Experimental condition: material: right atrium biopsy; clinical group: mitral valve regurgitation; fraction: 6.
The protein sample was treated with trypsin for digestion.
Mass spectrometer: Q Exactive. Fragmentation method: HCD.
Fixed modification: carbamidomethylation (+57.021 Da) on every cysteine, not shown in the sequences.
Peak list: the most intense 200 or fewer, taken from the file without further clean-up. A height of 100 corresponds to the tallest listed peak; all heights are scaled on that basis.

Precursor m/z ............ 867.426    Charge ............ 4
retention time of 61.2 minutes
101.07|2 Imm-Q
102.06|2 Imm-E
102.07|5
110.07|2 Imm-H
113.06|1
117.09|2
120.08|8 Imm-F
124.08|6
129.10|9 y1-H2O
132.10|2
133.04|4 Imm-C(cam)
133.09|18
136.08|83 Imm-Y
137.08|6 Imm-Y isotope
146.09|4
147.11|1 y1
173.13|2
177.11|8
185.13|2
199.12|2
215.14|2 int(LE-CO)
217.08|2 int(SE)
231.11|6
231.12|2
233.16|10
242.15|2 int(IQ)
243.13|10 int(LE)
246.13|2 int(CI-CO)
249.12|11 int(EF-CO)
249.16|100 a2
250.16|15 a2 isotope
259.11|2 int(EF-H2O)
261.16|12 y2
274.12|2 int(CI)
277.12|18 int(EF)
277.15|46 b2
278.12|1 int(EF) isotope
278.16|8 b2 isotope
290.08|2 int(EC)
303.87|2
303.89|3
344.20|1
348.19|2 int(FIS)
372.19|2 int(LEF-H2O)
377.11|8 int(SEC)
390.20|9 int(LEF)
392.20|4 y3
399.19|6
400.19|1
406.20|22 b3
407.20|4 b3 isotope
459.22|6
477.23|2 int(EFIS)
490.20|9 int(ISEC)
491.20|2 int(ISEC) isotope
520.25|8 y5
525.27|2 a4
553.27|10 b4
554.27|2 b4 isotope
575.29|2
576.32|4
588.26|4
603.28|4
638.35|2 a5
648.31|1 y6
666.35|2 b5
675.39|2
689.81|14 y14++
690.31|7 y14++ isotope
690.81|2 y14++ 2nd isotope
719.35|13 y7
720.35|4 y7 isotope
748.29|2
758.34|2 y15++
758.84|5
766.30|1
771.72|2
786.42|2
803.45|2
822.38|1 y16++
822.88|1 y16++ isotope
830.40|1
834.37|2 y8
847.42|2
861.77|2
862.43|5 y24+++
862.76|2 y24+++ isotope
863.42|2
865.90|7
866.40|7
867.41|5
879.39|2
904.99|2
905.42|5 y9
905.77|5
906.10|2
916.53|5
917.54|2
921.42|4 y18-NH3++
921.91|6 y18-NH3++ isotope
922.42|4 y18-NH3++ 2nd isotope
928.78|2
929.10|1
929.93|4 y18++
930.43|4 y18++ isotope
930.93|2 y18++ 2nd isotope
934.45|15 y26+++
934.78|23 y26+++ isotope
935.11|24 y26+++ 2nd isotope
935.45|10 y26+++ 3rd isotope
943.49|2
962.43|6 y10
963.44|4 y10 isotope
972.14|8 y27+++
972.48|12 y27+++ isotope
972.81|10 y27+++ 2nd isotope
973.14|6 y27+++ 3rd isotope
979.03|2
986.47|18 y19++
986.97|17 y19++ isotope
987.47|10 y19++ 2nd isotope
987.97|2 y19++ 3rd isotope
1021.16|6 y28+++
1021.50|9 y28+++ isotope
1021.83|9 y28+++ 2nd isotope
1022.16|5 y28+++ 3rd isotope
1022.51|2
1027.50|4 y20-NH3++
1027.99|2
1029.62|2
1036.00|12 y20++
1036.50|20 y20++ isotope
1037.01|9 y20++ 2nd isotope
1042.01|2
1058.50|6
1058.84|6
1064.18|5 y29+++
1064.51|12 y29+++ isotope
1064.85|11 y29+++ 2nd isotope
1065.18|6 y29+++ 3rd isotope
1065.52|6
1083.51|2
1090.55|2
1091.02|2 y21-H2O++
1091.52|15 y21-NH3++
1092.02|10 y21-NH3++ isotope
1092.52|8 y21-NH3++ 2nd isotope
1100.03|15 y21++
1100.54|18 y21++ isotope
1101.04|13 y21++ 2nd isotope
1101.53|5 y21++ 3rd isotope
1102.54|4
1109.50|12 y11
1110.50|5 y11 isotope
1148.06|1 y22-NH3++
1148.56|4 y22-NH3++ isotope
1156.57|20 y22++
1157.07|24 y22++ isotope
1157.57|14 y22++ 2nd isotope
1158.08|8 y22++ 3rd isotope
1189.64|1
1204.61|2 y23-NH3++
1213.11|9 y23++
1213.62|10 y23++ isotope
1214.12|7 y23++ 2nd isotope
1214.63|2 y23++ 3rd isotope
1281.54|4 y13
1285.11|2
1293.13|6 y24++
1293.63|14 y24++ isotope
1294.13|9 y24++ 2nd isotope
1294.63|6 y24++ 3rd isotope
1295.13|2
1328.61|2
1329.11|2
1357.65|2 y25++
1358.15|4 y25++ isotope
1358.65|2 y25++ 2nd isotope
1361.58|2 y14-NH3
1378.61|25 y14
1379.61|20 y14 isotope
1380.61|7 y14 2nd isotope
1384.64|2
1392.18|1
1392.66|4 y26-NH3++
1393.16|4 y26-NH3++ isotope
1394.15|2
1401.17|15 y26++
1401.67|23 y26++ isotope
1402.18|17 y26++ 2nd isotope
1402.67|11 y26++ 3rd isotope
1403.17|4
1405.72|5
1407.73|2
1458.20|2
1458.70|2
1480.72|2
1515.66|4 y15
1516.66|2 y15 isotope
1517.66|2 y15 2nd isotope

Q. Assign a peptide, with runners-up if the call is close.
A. YLEFISECIIQVLQSKHPGDFGADAQGAMNK
Probability: 99%

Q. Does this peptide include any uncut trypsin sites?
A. Missed after K16; count 1.

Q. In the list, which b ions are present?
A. b2, b3, b4 and b5.